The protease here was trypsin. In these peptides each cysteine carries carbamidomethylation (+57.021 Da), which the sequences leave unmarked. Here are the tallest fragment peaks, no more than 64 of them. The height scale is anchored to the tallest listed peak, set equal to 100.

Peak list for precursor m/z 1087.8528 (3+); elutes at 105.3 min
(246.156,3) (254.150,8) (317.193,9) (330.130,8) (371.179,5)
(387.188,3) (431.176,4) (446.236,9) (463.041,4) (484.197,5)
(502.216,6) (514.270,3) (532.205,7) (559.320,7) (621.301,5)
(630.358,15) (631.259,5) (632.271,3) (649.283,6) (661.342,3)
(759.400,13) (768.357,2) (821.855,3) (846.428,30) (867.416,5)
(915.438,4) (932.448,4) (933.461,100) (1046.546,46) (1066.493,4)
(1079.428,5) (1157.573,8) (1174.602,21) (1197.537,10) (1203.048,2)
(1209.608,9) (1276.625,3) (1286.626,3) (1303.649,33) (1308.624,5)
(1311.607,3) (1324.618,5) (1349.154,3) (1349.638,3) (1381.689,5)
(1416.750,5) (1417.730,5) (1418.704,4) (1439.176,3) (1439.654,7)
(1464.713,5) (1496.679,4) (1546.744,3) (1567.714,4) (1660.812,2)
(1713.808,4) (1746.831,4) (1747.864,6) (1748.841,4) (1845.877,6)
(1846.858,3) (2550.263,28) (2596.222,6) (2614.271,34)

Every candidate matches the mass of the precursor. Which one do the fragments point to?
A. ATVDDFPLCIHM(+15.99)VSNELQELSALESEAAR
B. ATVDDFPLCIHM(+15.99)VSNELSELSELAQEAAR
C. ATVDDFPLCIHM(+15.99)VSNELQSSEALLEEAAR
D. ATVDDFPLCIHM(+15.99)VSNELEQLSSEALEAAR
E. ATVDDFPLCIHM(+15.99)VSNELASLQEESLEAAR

Selected: D, ATVDDFPLCIHM(+15.99)VSNELEQLSSEALEAAR. A count of matched b and y ions gives 12 for A, 9 for B, 9 for C, 14 for D and 11 for E.

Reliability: near certain
Peak assignments:
- y2, 246.156
- b3-H2O, 254.150
- y3, 317.193
- int(VDD), 330.130
- b4, 387.188
- int(TVDD), 431.176
- y4, 446.236
- b5, 502.216
- y5, 559.320
- y6, 630.358
- b6, 649.283
- y7, 759.400
- int(PLCIHM(+15.99)), 768.357
- y8, 846.428
- y9, 933.461
- y10, 1046.546
- y11-NH3, 1157.573
- y11, 1174.602
- y12-NH3, 1286.626
- y12, 1303.649
- y23-NH3, 2596.222